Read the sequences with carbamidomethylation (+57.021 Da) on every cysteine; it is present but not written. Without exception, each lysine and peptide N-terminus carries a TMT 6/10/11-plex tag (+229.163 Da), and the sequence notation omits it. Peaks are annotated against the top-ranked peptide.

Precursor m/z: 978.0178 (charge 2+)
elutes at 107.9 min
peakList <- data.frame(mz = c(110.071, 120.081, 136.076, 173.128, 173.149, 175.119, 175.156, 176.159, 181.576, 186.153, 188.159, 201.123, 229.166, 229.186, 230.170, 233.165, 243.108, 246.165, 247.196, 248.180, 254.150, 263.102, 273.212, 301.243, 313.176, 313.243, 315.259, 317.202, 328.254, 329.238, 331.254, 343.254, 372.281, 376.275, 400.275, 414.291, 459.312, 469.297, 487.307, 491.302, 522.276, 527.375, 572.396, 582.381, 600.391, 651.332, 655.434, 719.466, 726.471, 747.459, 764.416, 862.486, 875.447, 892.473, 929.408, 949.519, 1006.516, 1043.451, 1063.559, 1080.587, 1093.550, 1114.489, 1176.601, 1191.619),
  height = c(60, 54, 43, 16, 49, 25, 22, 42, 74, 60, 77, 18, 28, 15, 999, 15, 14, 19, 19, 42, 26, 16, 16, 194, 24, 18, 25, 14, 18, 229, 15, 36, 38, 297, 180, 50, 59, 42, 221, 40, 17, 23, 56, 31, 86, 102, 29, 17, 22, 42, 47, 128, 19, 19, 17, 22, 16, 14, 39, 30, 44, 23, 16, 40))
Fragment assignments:
imm F	120.081
SL-CO internal	173.128
SL internal	201.123
intact tag	230.170
NQ internal	243.108
FD internal	263.102
a1	301.243
b1	329.238
a2	372.281
y1	376.275
b2	400.275
a3	459.312
b3-H2O	469.297
b3	487.307
y2	491.302
a4	572.396
b4-H2O	582.381
b4	600.391
y3	651.332
a5	719.466
b5	747.459
y4	764.416
b6	862.486
y5-NH3	875.447
y5	892.473
b7	949.519
y6	1006.516
b8	1063.559
y7	1093.550
b9	1191.619
Proposed peptide: VASLFDSNQICDK (firm, 99%)
Mods: only the fixed ones | Theoretical neutral mass: 1954.0236 Da | Share of listed intensity explained: 75% | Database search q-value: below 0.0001 | Source protein: EPM2A-interacting protein 1 (Epm2aip1, Q8VEH5) | Protein positions: 548-560 | Taxon: Mus musculus | Observed mass: 1954.021 Da | Stretches of unproven order: none
Likely co-fragmented peptide: LAIQAYGASIVYCDPSDESREK/3 at m/z 977.51, with b2 414.291, b3 527.375, b4 655.434, b5 726.471, y8 1176.601

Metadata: Organism of origin: Mus musculus. The sample: strain: C57BL/6J background; material: hippocampus; time: postnatal day 20; extract: total proteome (phospho-enrichment flow-through), high-pH reversed-phase fraction; tmt mix: 5 control and 5 Ndr1/2 double knockout hippocampi; fraction: high-pH fraction 4. The protein sample was treated with trypsin for digestion. For these measurements the instrument was Orbitrap Eclipse and fragmentation was done by HCD.